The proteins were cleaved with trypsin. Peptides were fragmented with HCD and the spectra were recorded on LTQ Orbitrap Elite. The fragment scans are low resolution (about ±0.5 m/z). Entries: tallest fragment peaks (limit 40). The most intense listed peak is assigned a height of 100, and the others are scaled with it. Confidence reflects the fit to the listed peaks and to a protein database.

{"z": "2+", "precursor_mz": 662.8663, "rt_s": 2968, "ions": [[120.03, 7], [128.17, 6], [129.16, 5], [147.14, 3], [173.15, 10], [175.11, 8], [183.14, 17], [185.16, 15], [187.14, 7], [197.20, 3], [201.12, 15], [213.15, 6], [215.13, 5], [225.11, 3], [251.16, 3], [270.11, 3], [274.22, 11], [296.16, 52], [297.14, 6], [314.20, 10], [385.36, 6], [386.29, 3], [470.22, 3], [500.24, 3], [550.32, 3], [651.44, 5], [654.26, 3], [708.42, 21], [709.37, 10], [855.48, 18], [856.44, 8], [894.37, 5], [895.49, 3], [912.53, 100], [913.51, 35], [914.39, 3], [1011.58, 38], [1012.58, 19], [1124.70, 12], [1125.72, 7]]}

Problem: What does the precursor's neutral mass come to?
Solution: It is 1323.718 Da, since (m/z − 1.00728) × 2 gives that value.

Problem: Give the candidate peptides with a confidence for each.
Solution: VTLVGFGTFEVR (confidence 99%)

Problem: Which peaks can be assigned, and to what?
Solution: 175.11 [y1+], 274.22 [y2+], 550.32 [y4+], 651.44 [y5+], 708.42 [y6+], 855.48 [y7+], 912.53 [y8+], 1011.58 [y9+], 1124.70 [y10+], 201.12 [b2+], 314.20 [b3+], 470.22 [b5+], 183.14 [b2-H2O+], 296.16 [b3-H2O+], 173.15 [a2+], 385.36 [a4+], 120.03 [imm(F)], 709.37 [y6+ M+1], 856.44 [y7+ M+1], 913.51 [y8+ M+1], 1012.58 [y9+ M+1], 1125.72 [y10+ M+1]

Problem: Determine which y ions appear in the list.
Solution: y1, y2, y4, y5, y6, y7, y8, y9 and y10.

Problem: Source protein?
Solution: Histone family protein DNA-binding protein (Ccel_2424, B8I5L8, Ruminiclostridium cellulolyticum), residues 42 to 53.

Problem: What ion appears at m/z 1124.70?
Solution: The ion y10+ gives the peak at m/z 1124.70; it corresponds to the last 10 residues (LVGFGTFEVR), charge 1+.